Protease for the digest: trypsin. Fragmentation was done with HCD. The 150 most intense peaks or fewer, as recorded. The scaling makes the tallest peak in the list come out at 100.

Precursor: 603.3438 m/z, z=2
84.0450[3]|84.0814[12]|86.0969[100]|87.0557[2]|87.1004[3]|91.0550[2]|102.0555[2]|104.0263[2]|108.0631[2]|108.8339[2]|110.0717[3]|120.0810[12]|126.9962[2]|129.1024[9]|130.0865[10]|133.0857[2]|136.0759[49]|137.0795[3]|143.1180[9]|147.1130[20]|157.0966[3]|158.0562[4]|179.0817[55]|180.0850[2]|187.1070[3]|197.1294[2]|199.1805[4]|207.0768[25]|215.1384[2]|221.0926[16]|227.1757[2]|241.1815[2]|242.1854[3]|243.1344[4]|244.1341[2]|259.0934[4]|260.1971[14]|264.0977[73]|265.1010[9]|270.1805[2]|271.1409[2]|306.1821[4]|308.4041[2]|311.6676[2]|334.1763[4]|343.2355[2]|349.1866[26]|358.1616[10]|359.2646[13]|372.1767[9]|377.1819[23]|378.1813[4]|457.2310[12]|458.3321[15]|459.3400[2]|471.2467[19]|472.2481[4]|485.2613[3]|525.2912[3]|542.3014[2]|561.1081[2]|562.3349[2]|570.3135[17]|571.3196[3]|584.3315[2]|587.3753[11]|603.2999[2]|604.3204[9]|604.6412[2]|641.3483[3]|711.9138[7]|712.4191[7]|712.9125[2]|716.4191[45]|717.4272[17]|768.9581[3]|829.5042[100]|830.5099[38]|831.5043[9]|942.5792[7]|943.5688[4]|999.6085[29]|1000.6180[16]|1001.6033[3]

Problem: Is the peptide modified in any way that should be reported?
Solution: Modified: yes (carbamylation on the N-terminus).

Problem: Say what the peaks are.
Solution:
84.0450 → immonium E-H2O
84.0814 → immonium K-NH3
86.0969 → immonium L/I
87.1004 → immonium L/I 13C
102.0555 → immonium E
129.1024 → y1-H2O
130.0865 → y1-NH3
136.0759 → immonium Y
137.0795 → immonium Y 13C
147.1130 → y1
179.0817 → a1
180.0850 → a1 13C
199.1805 → internal-II-CO
207.0768 → b1
215.1384 → internal-IE-CO
227.1757 → internal-II
242.1854 → y2-H2O
243.1344 → internal-IE
259.0934 → internal-EE
260.1971 → y2
264.0977 → b2
265.1010 → b2 13C
349.1866 → a3
358.1616 → internal-EEV
359.2646 → y3
372.1767 → internal-IEE
377.1819 → b3
378.1813 → b3 13C
457.2310 → internal-EEVV
458.3321 → y4
459.3400 → y4 13C
471.2467 → internal-IEEV
472.2481 → internal-IEEV 13C
485.2613 → internal-IIEE
587.3753 → y5
716.4191 → y6
717.4272 → y6 13C
829.5042 → y7
830.5099 → y7 13C
942.5792 → y8
999.6085 → y9
1000.6180 → y9 13C

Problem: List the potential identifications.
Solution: (carb)-YGIIEEVVIK - 99%

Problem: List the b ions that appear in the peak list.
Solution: b1, b2 and b3.

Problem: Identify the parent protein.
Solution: Putative RNA-binding protein 15B (RBM15B, Q8NDT2), residues 360 to 369.

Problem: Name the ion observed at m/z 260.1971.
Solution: At m/z 260.1971: y2, corresponding to the last 2 residues (IK), charge 1+.

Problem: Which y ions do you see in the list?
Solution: y1, y2, y3, y4, y5, y6, y7, y8 and y9.